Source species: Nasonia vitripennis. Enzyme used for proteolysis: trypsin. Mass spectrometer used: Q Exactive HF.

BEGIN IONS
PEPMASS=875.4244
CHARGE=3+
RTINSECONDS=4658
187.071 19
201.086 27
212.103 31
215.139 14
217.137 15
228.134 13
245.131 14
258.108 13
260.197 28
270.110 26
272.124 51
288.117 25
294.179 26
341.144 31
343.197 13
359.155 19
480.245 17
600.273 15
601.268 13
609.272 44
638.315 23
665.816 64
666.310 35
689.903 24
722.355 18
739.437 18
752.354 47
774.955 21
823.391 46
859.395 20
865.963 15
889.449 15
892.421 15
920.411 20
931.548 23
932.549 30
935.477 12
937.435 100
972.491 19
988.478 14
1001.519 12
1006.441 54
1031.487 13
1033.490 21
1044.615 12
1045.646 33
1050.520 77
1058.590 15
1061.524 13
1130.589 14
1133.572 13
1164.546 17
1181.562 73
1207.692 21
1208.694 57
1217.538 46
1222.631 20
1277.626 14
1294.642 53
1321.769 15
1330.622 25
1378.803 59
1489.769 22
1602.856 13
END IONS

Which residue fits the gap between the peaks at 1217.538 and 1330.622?
Between the peaks lies a gap of 113.084, matching leucine or isoleucine (L/I), for which the residue mass is 113.084.

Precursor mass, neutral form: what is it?
Take the m/z, subtract 1.00728, multiply what remains by 3, and you get 2623.251 Da.

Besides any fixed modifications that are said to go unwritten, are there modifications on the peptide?
Nope.

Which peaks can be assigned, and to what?
y9+	937.435
y10+	1050.520
y11+	1181.562
b12++	665.816
b9+	1006.441
y12+	1294.642
y7+	752.354
b11+	1217.538
y8+	823.391
b11++	609.272
b4-H2O+	341.144
internal NP	212.103
b3-H2O+	270.110
y2+	294.179
b3+	288.117
b12+	1330.622
y6+	638.315
y10-NH3+	1033.490
y9-NH3+	920.411
b2+	187.071
b4+	359.155
b13++	722.355
y4+	480.245
y11-NH3+	1164.546
internal LM-CO	217.137
b11-H2O++	600.273
y12-NH3+	1277.626
internal LM	245.131
y20++	1133.572
internal NI	228.134

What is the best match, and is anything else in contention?
DATAFEKENPNILMLNANGTGEFK 0.99

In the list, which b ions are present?
b2, b3, b4, b9, b11, b12 and b13.

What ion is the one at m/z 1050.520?
The ion at m/z 1050.520 is y10+, corresponding to the last 10 residues (LNANGTGEFK), charge 1+.

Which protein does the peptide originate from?
peptidylprolyl isomerase (A0A7M7Q270), residues 436 to 459.

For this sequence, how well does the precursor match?
With a calculated m/z of 875.4269, the error comes to -2.8 ppm.